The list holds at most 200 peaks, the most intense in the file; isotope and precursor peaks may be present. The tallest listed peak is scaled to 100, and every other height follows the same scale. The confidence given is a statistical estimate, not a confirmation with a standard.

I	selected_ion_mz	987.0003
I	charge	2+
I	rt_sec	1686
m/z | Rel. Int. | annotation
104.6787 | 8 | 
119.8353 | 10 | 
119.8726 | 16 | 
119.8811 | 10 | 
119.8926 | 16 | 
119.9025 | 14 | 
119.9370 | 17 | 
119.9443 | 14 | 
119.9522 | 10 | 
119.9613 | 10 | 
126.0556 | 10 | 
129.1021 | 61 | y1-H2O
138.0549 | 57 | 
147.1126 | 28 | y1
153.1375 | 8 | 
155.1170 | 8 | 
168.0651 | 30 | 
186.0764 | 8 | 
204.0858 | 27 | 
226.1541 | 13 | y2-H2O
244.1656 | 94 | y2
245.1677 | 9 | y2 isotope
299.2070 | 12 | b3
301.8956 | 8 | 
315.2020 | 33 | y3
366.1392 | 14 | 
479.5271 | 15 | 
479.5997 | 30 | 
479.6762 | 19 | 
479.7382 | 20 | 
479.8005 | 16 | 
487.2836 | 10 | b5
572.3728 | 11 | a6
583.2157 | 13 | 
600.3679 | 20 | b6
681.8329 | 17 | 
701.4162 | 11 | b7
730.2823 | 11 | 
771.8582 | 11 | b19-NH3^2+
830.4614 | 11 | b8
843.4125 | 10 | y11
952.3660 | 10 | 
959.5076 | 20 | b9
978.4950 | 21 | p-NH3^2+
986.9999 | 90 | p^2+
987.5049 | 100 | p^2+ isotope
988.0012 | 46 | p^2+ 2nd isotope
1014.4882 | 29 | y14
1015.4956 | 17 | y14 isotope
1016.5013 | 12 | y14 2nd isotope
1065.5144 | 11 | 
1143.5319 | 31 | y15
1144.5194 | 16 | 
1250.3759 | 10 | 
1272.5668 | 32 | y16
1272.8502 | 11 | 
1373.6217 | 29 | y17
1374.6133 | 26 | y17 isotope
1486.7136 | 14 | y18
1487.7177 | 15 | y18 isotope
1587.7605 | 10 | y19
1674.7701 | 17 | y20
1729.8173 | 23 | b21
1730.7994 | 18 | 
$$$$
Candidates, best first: {"KVASTLTEEGGGGGGGGGSVAPK": "strong"}
Molecular formula: C81H137N25O32
Intensity explained: 63%
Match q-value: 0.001
Organism: Homo sapiens
Measured neutral mass: 1971.986 Da

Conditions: Sample species: Homo sapiens. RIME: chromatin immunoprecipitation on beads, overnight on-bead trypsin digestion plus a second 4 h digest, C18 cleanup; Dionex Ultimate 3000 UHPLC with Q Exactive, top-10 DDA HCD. Peptides were produced with trypsin as the protease. Precursors were fragmented using HCD; instrument: Q Exactive.